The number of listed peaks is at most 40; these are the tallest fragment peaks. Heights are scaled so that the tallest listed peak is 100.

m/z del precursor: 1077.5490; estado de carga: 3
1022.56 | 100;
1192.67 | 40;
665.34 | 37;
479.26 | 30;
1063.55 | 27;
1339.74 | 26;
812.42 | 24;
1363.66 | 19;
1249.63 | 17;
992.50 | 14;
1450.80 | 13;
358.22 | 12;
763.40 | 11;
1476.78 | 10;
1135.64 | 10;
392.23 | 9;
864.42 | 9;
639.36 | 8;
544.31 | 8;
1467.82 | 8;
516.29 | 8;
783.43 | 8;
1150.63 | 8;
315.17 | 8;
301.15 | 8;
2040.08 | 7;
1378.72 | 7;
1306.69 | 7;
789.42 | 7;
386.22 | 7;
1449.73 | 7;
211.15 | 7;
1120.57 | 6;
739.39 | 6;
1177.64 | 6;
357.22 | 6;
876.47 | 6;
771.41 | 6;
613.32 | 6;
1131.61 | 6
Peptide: KLDSGDFTQAWGGISSLQFGLPLFWSSASK [very strong]
Chemical formula: C150H220N36O44; Calculated monoisotopic mass: 3229.6084 Da; Intensity explained: 75%; Bond coverage: 18 of 29; Source protein: allantoinase (zgc:103559, A0A671VRV0); Precursor neutral mass: 3229.625 Da
Assigned peaks:
y9 1022.56
y11 1192.67
y6 665.34
y5 479.26
b10 1063.55
y12 1339.74
y7 812.42
b13 1363.66
b11 1249.63
b9 992.50
y13-NH3 1450.80
b7 763.40
b14 1476.78
y10 1135.64
y4 392.23
b8 864.42
y13 1467.82
b12 1306.69
y13-H2O 1449.73
y21^2 1120.57
b3 357.22

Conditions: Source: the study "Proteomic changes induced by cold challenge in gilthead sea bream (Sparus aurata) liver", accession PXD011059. Taxon: Sparus aurata. Experimental condition: material: liver (pool of three fish); time: t0 (start, 18 °C); medium: experimental feed formulation; setting: recirculating aquaculture system tanks; extract: urea/thiourea/CHAPS protein extract, filter-aided tryptic digest. Digestion: trypsin. The instrument was Q-Tof Ultima. Expect fragment mass errors of up to 0.5 m/z.